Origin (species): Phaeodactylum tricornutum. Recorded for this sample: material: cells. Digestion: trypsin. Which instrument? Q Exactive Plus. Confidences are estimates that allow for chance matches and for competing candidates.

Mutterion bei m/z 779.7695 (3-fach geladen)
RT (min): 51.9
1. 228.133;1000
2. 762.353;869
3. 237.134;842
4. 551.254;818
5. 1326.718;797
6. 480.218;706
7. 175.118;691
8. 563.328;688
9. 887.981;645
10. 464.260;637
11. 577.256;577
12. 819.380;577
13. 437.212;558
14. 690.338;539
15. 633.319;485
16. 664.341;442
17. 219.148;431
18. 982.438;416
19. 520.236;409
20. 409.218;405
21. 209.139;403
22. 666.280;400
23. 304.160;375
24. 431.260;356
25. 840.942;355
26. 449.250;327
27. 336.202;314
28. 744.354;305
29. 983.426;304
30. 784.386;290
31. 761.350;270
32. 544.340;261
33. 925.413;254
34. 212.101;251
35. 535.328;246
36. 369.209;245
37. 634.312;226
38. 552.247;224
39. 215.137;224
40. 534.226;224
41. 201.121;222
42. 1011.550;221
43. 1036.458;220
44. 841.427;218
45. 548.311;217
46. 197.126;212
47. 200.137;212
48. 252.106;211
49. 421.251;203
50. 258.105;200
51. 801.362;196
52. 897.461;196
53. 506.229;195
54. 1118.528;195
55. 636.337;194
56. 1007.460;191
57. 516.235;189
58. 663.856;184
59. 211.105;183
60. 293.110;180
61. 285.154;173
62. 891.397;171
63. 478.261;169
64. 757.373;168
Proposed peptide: VQVHVPTLHPNTDELIIGNIK
Match probability: 90%
Elemental formula: C105H173N29O31 | Calculated mass: 2336.2852 Da | Bonds covered: 8 of 20 | From protein: Uncharacterized protein (Sar1a, B7FXX2) | Protein's organism: Phaeodactylum tricornutum
Matched peaks: 431.260 is y4, 544.340 is y5, 1326.718 is y12, 663.856 is y12++, 887.981 is y16++, 228.133 is b2, 464.260 is b4, 563.328 is b5, 1011.550 is b9, 784.386 is b14++, 840.942 is b15++, 897.461 is b16++, 211.105 is b2-NH3, 200.137 is a2, 285.154 is internal IGN, 336.202 is internal VHV, 449.250 is internal PTLH